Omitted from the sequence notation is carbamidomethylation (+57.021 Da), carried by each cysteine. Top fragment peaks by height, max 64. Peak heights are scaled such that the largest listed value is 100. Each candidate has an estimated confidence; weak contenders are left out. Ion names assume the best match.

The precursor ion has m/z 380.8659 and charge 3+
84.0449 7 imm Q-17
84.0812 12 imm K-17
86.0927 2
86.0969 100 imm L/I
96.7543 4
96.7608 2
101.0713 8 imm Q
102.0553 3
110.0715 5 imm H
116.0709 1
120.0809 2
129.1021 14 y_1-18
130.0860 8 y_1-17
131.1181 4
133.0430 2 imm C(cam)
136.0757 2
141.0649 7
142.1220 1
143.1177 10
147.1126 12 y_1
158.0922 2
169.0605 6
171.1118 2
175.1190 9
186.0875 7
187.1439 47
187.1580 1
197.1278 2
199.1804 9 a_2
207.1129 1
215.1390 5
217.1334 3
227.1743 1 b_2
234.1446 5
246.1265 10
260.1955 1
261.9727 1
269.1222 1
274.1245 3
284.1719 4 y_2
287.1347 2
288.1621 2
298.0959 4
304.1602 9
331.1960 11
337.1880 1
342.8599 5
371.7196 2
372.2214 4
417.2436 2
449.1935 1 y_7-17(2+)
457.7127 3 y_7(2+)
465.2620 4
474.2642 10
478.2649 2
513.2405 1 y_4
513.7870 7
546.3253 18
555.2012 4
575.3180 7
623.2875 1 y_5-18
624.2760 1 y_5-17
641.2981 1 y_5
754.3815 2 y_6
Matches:
1) IICLQNDHK [99%]
Modified residues: only the fixed ones
Chemical formula: C48H81N15O15S
Monoisotopic mass: 1139.5757 Da
Precursor error: +0.1 ppm
Share of listed intensity explained: 45%
Bonds covered: 6 of 8
Protein match: 26S proteasome non-ATPase regulatory subunit 9 (TRIADDRAFT_24455, B3RTW1)

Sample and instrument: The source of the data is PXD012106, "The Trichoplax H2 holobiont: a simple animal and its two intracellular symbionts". organism=Trichoplax sp. H2. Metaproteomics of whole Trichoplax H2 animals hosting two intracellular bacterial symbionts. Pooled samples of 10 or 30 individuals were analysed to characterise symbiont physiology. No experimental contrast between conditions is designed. Recorded for this sample: material: whole animals. Peptides were generated by digestion with trypsin. The mass spectrometer used was Q Exactive, with HCD as the fragmentation method.